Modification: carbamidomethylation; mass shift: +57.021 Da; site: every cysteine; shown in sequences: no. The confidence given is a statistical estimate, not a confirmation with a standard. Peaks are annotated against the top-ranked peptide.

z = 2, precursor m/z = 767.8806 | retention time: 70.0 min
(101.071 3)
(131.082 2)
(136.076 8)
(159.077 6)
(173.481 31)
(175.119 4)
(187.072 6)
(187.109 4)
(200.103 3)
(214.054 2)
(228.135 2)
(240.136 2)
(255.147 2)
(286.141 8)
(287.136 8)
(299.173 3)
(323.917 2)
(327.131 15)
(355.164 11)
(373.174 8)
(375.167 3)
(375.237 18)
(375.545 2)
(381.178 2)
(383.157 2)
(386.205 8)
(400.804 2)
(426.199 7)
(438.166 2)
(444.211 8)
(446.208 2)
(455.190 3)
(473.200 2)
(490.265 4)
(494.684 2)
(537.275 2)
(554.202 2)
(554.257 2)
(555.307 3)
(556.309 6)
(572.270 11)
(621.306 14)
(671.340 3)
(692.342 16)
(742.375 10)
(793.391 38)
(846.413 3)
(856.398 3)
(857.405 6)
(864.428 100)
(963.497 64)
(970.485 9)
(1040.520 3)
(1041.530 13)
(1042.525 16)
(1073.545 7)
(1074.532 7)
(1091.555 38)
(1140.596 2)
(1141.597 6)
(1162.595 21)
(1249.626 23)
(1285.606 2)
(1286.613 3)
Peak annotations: 864.43 y(8) | 963.50 y(9) | 1091.56 y(10) | 793.39 y(7) | 1249.63 y(12) | 1162.60 y(11) | 375.24 y(3) | 692.34 y(6) | 621.31 y(5) | 572.27 b(6) | 355.16 b(4)-H2O | 742.38 b(8) | 286.14 b(3) | 287.14 int(SAQ) | 386.21 int(VSAQ) | 444.21 b(5) | 373.17 b(4) | 1073.55 y(10)-H2O | 426.20 b(5)-H2O | 1074.53 y(10)-NH3 | 159.08 a(2) | 187.07 b(2) | 187.11 int(VS) | 490.27 y(4) | 175.12 y(1) | 299.17 int(AQV) | 671.34 b(7) | 101.07 immonium Q | 846.41 y(8)-H2O | 200.10 int(AQ) | 554.26 b(6)-H2O | 537.28 y(10)-H2O 2+ | 228.14 int(QV)
Suggested sequence: ADVSAQVATAMDSLR
Confidence in the match: confident
Modified residues: none; Theoretical neutral mass: 1533.7457 Da; Precursor error: +0.6 ppm; Intensity explained: 74%; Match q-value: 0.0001; Neutral mass: 1533.747 Da; Residues the ladder does not order: A1-D2, S13-L14

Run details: The sample material stems from Nitratidesulfovibrio vulgaris str. Hildenborough. Sample conditions: strain: Hildenborough DSM 644; material: whole cell pellet; treatment: no sulfamethoxazole; dose: 0 µM; medium: hydrogen, acetate, sulfate; time: day 31, late stationary phase; extract: tryptic digest of crude extract. Digested with trypsin. Precursors were fragmented using HCD; instrument: Orbitrap Fusion.